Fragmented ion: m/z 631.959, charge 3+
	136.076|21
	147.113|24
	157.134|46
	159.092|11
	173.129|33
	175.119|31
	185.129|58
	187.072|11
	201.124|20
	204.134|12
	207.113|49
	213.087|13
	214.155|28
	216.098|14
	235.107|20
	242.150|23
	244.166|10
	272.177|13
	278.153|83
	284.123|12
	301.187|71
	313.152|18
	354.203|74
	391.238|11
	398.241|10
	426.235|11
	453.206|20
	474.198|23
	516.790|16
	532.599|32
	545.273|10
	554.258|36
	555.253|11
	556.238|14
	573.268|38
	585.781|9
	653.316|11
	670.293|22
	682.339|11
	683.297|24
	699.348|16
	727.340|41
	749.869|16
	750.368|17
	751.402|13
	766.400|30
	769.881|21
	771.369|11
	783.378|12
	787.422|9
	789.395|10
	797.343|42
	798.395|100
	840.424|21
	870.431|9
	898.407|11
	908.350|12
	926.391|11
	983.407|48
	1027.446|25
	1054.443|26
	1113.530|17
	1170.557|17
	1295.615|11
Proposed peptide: NPDFVPGIAGENETYDR
Match probability: 99%
Also possible: none
PTMs: none
Molecular formula: C82H120N22O30
Monoisotopic mass: 1892.8541 Da
Cleavages seen: 11 of 16
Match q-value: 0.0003
Neutral mass: 1892.855 Da
Ions assigned: Imm-Y = 136.076 | y1 = 175.119 | int. GIA = 242.150 | y3 = 453.206 | b4 = 474.198 | a5 = 545.273 | y4 = 554.258 | b5-H2O = 555.253 | b5-NH3 = 556.238 | b5 = 573.268 | y5 = 683.297 | a7 = 699.348 | b7 = 727.340 | y6 = 797.343 | b8 = 840.424 | y7 = 926.391 | y8 = 983.407 | y9 = 1054.443

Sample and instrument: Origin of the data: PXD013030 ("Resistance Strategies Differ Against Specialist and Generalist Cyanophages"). Enzyme: trypsin. Instrument: Q Exactive, HCD.